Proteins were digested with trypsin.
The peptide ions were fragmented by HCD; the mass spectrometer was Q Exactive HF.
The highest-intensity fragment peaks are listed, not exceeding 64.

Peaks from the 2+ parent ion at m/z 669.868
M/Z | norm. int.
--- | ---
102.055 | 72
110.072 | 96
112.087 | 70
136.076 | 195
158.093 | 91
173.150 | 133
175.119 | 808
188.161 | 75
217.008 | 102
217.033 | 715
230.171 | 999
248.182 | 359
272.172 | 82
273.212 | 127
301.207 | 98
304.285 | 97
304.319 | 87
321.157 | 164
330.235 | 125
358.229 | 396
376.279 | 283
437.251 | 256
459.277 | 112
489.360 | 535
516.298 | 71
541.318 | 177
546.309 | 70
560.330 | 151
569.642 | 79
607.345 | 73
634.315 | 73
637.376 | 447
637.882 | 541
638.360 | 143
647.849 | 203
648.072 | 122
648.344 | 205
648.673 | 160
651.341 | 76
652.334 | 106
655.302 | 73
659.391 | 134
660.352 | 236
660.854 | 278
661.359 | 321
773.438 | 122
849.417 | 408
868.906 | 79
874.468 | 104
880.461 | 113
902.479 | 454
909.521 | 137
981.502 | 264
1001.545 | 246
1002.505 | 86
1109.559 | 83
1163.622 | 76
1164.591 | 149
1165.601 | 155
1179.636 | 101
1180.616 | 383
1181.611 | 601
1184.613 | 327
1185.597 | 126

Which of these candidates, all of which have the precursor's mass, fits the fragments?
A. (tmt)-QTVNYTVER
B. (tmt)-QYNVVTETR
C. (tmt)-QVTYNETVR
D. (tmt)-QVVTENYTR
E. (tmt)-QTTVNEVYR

E - (tmt)-QTTVNEVYR.

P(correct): 0.99
Assignments: 102.055 (immonium E), 112.087 (immonium R-NH3), 136.076 (immonium Y), 158.093 (y1-NH3+), 175.119 (y1+), 230.171 (intact tag), 321.157 (y2-NH3+), 330.235 (a1+), 358.229 (b1+), 437.251 (y3+), 459.277 (b2+), 560.330 (b3+), 659.391 (b4+), 660.854 (p-H2O++), 661.359 (p-NH3++), 773.438 (b5+), 880.461 (y7+), 902.479 (b6+), 981.502 (y8+), 1001.545 (b7+)